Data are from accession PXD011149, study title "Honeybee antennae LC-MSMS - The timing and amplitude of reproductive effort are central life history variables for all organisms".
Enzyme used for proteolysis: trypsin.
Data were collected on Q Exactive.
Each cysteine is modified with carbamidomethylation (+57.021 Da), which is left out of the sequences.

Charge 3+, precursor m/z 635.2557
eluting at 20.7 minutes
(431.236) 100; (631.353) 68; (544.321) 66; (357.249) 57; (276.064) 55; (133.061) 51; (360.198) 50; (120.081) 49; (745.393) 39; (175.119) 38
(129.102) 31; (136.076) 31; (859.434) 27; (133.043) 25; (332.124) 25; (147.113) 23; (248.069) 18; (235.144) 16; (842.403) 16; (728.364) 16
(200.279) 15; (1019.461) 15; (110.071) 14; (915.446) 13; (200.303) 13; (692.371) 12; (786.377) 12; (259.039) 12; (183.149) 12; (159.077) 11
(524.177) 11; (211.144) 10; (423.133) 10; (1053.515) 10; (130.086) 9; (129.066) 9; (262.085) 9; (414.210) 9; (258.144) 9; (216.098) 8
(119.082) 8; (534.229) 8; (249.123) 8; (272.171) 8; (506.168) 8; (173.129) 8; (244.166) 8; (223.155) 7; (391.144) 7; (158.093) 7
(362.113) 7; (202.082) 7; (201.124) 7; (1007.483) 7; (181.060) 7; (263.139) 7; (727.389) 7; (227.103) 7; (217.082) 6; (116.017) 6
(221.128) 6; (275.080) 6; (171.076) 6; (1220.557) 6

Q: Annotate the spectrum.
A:
ion	m/z
immonium F	120.08
int. AG	129.07
immonium C(cam)	133.04
y_1-17	158.09
int. SL-28	173.13
y_1	175.12
int. SL	201.12
int. SN	202.08
int. FT-28	221.13
a_2	248.07
int. FT	249.12
int. TC	262.09
int. NC	275.08
b_2	276.06
y_3	360.20
int. CSN	362.11
y_4-17	414.21
b_3	423.13
y_4	431.24
b_4-18	506.17
b_4	524.18
y_5	544.32
y_6	631.35
y_7-18	727.39
y_7-17	728.36
y_7	745.39
y_8-17	842.40
y_8	859.43
y_9	1019.46
y_11	1220.56

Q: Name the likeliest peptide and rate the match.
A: DCFTCSNCNNSLAGQR
Match confidence: 99%

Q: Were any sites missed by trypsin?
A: There are none.

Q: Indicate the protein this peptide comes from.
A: Uncharacterized protein LOC410211 isoform X1 (LOC410211, A0A7M7MPP5), residues 1247 to 1262.

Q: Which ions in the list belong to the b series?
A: b2, b3 and b4.

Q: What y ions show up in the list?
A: y1, y3, y4, y5, y6, y7, y8, y9 and y11.